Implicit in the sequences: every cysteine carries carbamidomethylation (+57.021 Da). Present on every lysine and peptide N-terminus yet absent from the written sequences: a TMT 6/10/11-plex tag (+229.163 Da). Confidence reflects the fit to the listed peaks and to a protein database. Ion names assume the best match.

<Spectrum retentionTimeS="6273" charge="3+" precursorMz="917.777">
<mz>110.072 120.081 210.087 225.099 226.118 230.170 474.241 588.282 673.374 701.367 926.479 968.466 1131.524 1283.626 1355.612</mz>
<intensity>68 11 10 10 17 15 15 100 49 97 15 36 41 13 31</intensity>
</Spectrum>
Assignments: 110.072 (Imm-H), 120.081 (Imm-F), 225.099 (int(SH)), 226.118 (int(PQ)), 230.170 (intact tag), 474.241 (b2), 588.282 (b3), 673.374 (a4), 701.367 (b4), 926.479 (b6), 968.466 (y8), 1131.524 (y9), 1283.626 (b9), 1355.612 (y11)
Putative peptide: EDNIPQLEDISHYLQSCTGFR (highly likely, 90%)
Mods: only the fixed ones
Theoretical neutral mass: 2750.3173 Da
Intensity explained: 98%
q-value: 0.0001
Source protein: Phenylalanine-4-hydroxylase (pah, Q6PHI7)
Residues: 219-239
Order taken from the database: E1-D2, P5-Q6, L7-D9, S11-H12, L14-R21

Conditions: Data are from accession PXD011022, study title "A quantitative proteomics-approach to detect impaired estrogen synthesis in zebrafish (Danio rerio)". Sample species: Danio rerio. Tissue homogenized in urea/thiourea/CHAPS/TEAB; TCEP reduction, iodoacetamide alkylation, overnight trypsin digestion; TMT-6plex labelling and pooling; nanoLC gradient 5–95% acetonitrile, data-dependent acquisition on Q Exactive. Experimental condition: material: liver; time: 21 days exposure. Peptides were produced with trypsin as the protease. Spectra from Q Exactive.